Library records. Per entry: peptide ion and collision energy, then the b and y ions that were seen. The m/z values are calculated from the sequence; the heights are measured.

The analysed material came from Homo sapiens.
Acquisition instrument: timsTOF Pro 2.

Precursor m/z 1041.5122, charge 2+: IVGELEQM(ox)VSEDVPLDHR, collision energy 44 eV
peak 270.181 99 = b3
peak 637.342 69 = y5
peak 641.350 100 = b6
peak 736.410 63 = y6
peak 851.437 55 = y7
peak 1015.513 61 = b9

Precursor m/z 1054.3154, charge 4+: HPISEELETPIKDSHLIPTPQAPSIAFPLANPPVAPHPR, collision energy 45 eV
peak 633.359 75 = y12^2
peak 676.389 78 = y6
peak 773.442 73 = y7
peak 870.494 97 = y8
peak 984.537 100 = y9
peak 1055.574 7 = y10
peak 1138.121 78 = y22^2
peak 1265.711 56 = y12
peak 1475.271 64 = b27^2

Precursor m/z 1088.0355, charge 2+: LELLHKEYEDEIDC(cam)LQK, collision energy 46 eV
peak 243.134 97 = b2
peak 606.361 40 = b5
peak 663.313 53 = y5
peak 734.456 46 = b6
peak 1026.562 100 = b8

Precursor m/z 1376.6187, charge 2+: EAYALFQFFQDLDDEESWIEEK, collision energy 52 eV
peak 364.150 81 = b3
peak 405.198 100 = y3
peak 548.271 92 = b5
peak 695.340 57 = b6
peak 704.361 82 = y5
peak 791.393 50 = y6
peak 920.436 82 = y7
peak 970.467 59 = b8

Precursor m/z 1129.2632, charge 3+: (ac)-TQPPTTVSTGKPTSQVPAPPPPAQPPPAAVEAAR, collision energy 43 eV
peak 489.772 71 = y10^2
peak 545.304 96 = y5
peak 734.899 65 = y15^2
peak 783.425 21 = y16^2
peak 784.431 90 = y8
peak 867.470 33 = y18^2
peak 917.005 63 = y19^2
peak 978.537 45 = y10
peak 1012.495 69 = b10
peak 1123.600 100 = y23^2
peak 1140.589 33 = b11

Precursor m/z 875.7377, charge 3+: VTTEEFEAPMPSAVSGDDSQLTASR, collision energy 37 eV
peak 262.151 79 = y2
peak 333.188 66 = y3
peak 434.236 75 = y4
peak 547.320 37 = y5
peak 560.256 74 = b5
peak 568.763 83 = y11^2
peak 618.297 80 = y12^2
peak 653.815 68 = y13^2
peak 675.378 40 = y6
peak 697.331 59 = y14^2
peak 707.325 33 = b6
peak 745.858 84 = y15^2
peak 762.410 47 = y7
peak 836.367 79 = b7
peak 859.904 54 = y17^2
peak 877.437 82 = y8
peak 895.423 100 = y18^2
peak 907.404 98 = b8
peak 959.944 66 = y19^2
peak 992.464 25 = y9
peak 1004.457 59 = b9
peak 1033.478 83 = y20^2
peak 1049.486 79 = y10
peak 1135.498 46 = b10
peak 1136.518 69 = y11
peak 1306.623 36 = y13
peak 1319.582 43 = b12
peak 1390.620 63 = b13
peak 1393.655 34 = y14
peak 1490.708 27 = y15

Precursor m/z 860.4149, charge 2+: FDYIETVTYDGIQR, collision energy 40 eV
peak 303.178 46 = y2
peak 426.166 69 = b3
peak 473.283 41 = y4
peak 539.250 55 = b4
peak 588.310 42 = y5
peak 668.293 41 = b5
peak 751.373 46 = y6
peak 769.340 28 = b6
peak 852.421 75 = y7
peak 868.409 34 = b7
peak 951.489 19 = y8
peak 969.456 23 = b8
peak 1052.537 100 = y9
peak 1132.520 12 = b9
peak 1181.580 19 = y10
peak 1294.664 15 = y11
peak 1457.727 17 = y12